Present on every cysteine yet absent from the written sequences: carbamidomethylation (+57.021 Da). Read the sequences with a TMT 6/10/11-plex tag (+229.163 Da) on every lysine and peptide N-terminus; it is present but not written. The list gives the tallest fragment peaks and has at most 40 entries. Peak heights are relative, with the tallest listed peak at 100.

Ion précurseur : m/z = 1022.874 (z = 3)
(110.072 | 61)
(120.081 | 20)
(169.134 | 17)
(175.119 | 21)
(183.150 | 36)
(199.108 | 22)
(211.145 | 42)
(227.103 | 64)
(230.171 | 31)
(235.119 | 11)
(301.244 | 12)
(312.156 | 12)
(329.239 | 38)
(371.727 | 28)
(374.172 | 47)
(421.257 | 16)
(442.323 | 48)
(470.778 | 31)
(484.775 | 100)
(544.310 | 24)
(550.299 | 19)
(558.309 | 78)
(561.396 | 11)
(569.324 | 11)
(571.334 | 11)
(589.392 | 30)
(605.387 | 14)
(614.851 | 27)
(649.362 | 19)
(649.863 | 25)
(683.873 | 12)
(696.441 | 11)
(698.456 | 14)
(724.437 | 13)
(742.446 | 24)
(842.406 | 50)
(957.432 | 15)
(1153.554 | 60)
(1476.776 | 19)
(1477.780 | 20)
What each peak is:
ion	m/z
y1	175.119
y3	421.257
y4	550.299
y6	842.406
y7	957.432
y9	1153.554
y12	1476.776
b1	329.239
b2	442.323
b3	589.392
b4	742.446
b4 2+	371.727
b6 2+	484.775
b7 2+	558.309
b8 2+	614.851
b4-H2O	724.437
b9-H2O 2+	649.362
a1	301.244
a3	561.396
int. PL-CO	183.150
int. PE-CO	199.108
int. PL	211.145
int. PE	227.103
int. PVD	312.156
int. PEF	374.172
H immonium	110.072
F immonium	120.081
intact tag	230.171
b9-H2O 2+ M+1	649.863
y12 M+1	1477.780
Best match: VIFH[Oxidation]PEFLSSTSPLLPVDYEEFVR
Reliability: favoured

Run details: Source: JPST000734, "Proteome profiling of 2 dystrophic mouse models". Derived from Mus musculus. Sample conditions: strain: C57BL/6 background; material: tibialis anterior muscle; health: mixed: healthy and Duchenne muscular dystrophy models; time: 16 weeks of age; multiplexed genotypes: wild type, mdx, mdx52 (3 mice each); fraction: IEF fraction 46. Proteolytic enzyme: trypsin. Note that the data were acquired on Q Exactive with HCD fragmentation.